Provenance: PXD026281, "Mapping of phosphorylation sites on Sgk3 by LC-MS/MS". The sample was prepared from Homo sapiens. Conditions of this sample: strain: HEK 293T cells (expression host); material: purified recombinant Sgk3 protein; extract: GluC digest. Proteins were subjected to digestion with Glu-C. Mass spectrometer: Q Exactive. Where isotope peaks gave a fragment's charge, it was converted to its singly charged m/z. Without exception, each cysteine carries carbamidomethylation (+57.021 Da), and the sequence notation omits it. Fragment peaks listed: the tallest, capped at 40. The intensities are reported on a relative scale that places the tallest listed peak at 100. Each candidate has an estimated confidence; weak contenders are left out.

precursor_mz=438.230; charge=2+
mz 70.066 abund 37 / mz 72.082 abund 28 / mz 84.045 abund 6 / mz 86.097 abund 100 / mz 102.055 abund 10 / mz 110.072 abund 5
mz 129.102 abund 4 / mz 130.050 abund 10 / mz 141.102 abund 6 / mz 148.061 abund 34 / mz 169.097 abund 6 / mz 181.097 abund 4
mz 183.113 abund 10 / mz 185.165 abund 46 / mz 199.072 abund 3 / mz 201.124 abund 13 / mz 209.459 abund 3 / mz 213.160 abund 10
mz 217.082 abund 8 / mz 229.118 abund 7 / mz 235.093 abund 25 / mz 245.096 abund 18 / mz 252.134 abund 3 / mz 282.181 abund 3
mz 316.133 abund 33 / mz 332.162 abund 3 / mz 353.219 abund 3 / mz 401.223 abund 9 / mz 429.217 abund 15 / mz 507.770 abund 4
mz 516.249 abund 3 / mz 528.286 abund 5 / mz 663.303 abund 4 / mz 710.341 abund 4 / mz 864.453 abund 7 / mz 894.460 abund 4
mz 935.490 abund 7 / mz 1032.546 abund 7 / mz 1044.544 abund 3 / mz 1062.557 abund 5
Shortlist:
1. VIPM[Oxidation]ALSE	0.80
Measured neutral mass: 874.445 Da
What each peak is:
* 70.066 = imm. P
* 72.082 = imm. V
* 84.045 = imm. E-H2O
* 86.097 = imm. L/I
* 102.055 = imm. E
* 130.050 = y1-H2O
* 148.061 = y1
* 183.113 = int. LS-H2O
* 185.165 = a2
* 201.124 = int. LS
* 213.160 = b2
* 217.082 = y2-H2O
* 235.093 = y2
* 245.096 = int. PM[Oxidation]
* 316.133 = int. PM[Oxidation]A
* 332.162 = int. M[Oxidation]AL
* 429.217 = int. IPM[Oxidation]A
* 516.249 = int. PM[Oxidation]ALS
* 528.286 = b5
* 663.303 = y6